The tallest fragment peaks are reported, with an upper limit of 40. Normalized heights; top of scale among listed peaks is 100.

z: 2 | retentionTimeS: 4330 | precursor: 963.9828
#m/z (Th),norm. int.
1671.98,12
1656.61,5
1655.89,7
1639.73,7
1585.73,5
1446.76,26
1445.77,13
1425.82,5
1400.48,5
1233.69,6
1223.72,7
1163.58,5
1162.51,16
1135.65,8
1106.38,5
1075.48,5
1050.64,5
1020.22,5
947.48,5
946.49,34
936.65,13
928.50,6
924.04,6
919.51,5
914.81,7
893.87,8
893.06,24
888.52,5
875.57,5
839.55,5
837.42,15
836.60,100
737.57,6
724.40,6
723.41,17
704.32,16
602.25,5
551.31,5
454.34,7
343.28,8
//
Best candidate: AALPEPDASISGNPYTAPR (very strong)
Monoisotopic mass: 1925.9483 Da
Mass error: +1.4 ppm
Share of listed intensity explained: 59%
Backbone bonds with an ion: 11 of 18
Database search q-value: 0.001
From protein: Plipastatin synthase subunit D (ppsD, P94459)
Residues: 950-968
Organism: Bacillus subtilis
Annotated peaks:
* 343.28 = y3
* 454.34 = a5
* 551.31 = a6
* 704.32 = y6
* 723.41 = y14^2
* 737.57 = a8
* 836.60 = y16^2
* 875.57 = y8
* 893.06 = y17^2
* 919.51 = y18-18^2
* 928.50 = y18^2
* 1075.48 = y10
* 1162.51 = y11
* 1163.58 = y11 iso1
* 1223.72 = b13
* 1233.69 = y12
* 1445.77 = y14
* 1655.89 = b17
* 1671.98 = y16

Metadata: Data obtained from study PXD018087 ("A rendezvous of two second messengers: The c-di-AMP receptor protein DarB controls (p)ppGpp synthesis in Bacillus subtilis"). The sample is from Bacillus subtilis subsp. subtilis str. 168. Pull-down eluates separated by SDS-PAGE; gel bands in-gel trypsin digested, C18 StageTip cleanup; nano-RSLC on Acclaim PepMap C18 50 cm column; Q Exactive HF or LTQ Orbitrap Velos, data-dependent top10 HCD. Experimental condition: strain: 168; material: affinity pull-down eluate; extract: SDS-PAGE gel band, in-gel trypsin digest. The proteins had been digested by trypsin. Acquired with CID fragmentation. Fragment masses are of low resolution, good to about 0.5 m/z.